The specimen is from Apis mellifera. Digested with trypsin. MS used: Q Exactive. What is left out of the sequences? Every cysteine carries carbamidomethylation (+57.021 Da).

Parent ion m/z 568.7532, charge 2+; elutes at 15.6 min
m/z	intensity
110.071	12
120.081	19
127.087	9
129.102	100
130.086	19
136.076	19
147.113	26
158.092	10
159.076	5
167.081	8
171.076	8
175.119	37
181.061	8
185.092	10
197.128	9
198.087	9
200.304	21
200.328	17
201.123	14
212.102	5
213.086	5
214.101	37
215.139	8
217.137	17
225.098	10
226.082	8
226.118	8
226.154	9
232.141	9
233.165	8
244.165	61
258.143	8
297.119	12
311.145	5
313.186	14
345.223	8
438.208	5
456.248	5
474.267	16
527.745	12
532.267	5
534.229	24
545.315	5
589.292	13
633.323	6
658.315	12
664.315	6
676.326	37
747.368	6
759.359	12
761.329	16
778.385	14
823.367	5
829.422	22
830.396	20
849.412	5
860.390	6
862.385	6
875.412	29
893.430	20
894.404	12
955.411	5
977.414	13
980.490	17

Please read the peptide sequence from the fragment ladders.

In neutral form, the 2+ precursor at m/z 568.7532 has a mass of 1135.492 Da.

Starting from water plus a proton (19.018), the y series reads from the C-terminus:
y1 175.119: +156.101 = R
y2 232.141: +57.022 = G
y3 345.223: +113.082 = L/I
y4 474.267: +129.044 = E
y5 589.292: +115.025 = D
y6 676.326: +87.034 = S
y7 823.367: +147.041 = M(+15.99)
y8 894.404: +71.037 = A
Intact peptide (MH+) less the final y ion: 242.10 = a gap, perhaps N + Q

Combined: [gap 242.10]AM[+15.9949]SDELGR. These steps give only the mass of each gap. L = Leu or Ile.

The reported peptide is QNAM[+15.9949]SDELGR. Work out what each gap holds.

242.10 = QN (calculated 242.102)
Peptide mass: 1135.493 Da (calculated).

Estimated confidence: 0.99
Fragment matches:
y1-NH3+ 158.092
y1+ 175.119
b2-H2O+ 225.098
b2-NH3+ 226.082
y2+ 232.141
b3-NH3+ 297.119
y3+ 345.223
y4+ 474.267
y5+ 589.292
y6-H2O+ 658.315
y6+ 676.326
y7-CH4SO+ 759.359
y7+ 823.367
y8-CH4SO+ 830.396
y8+ 894.404